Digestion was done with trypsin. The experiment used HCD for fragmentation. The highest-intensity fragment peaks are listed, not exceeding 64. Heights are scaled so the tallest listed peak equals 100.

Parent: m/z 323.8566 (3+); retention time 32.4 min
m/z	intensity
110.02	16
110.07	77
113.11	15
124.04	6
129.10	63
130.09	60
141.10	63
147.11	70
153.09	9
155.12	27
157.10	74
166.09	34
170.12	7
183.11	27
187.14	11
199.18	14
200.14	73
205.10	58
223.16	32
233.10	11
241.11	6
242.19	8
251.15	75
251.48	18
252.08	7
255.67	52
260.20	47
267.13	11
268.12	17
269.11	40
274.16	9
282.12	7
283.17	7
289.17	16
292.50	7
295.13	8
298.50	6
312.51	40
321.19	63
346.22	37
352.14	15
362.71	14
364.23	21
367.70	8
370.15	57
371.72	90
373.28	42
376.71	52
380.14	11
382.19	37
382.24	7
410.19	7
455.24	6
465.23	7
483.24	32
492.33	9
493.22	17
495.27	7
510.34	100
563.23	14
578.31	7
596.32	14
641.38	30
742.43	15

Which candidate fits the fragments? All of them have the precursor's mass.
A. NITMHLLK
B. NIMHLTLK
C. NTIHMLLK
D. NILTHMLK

A (NITMHLLK). Number of matched b and y ions: 10 for A, 4 for B, 6 for C and 4 for D.

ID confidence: 99%
Interpreted peaks: immonium H = 110.07, y1-H2O = 129.10, y1-NH3 = 130.09, y1 = 147.11, y3 2+ = 187.14, a2 = 200.14, internal TM-CO = 205.10, internal HL-CO = 223.16, internal TM = 233.10, internal MH-CO = 241.11, y2-H2O = 242.19, internal HL = 251.15, y4 2+ = 255.67, y2 = 260.20, internal MH = 269.11, y5 2+ = 321.19, internal TMH-H2O = 352.14, y6-H2O 2+ = 362.71, internal HLL = 364.23, internal TMH = 370.15, y6 2+ = 371.72, y3 = 373.28, internal MHL = 382.19, internal ITMH = 483.24, y4-H2O = 492.33, internal MHLL = 495.27, y4 = 510.34, y5 = 641.38, y6 = 742.43